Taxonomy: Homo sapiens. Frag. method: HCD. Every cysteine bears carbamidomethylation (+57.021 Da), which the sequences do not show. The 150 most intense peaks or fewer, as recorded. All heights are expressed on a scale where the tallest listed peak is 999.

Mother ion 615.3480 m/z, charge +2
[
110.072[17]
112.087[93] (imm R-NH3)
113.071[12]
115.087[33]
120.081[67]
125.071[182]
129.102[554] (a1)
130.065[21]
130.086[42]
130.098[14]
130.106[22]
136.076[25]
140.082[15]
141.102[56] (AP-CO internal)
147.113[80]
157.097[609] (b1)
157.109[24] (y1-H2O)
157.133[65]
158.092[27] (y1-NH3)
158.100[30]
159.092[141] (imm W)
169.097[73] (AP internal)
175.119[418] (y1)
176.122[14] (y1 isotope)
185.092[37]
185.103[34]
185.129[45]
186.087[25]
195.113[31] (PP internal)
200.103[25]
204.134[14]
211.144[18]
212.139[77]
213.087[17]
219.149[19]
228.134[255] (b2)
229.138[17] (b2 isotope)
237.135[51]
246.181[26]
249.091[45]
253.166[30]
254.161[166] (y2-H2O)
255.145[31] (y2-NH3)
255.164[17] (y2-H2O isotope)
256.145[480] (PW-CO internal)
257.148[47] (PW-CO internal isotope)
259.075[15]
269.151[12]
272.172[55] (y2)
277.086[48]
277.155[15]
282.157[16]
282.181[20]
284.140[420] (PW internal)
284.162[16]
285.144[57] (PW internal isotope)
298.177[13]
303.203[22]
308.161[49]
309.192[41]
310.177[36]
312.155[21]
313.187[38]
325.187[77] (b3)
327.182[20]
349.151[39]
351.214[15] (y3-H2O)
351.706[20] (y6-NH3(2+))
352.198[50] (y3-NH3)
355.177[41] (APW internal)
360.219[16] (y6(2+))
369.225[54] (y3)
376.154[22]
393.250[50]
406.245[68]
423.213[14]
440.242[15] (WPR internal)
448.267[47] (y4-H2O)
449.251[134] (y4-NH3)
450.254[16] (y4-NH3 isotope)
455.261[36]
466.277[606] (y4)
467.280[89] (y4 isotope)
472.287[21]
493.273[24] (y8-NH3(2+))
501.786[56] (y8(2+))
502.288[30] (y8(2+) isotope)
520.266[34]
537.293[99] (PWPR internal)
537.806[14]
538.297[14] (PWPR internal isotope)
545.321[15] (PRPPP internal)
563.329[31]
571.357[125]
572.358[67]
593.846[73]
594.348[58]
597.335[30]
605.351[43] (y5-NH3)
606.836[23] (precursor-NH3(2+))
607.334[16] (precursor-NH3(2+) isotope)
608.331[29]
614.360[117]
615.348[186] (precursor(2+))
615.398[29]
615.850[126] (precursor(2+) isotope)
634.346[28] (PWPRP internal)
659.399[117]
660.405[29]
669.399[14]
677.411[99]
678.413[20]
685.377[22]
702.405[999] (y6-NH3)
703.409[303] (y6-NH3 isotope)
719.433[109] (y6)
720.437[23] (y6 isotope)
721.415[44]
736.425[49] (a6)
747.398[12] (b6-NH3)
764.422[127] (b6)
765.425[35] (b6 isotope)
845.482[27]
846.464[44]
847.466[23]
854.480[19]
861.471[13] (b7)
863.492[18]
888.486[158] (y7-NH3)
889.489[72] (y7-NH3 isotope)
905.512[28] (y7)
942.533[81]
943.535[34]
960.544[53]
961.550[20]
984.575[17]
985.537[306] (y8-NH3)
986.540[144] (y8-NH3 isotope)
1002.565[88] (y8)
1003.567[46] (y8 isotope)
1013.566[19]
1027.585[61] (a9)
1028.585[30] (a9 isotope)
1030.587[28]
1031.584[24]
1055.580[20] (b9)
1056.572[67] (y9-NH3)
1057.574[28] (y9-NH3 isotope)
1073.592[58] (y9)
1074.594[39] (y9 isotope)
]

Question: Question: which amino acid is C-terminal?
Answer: It is arginine (R).

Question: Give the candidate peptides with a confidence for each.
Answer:
1) (+43.01)-LAPWPRPPPR (99%)

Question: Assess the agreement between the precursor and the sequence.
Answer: By calculation the m/z is 615.3487, which means an error of -1.2 ppm.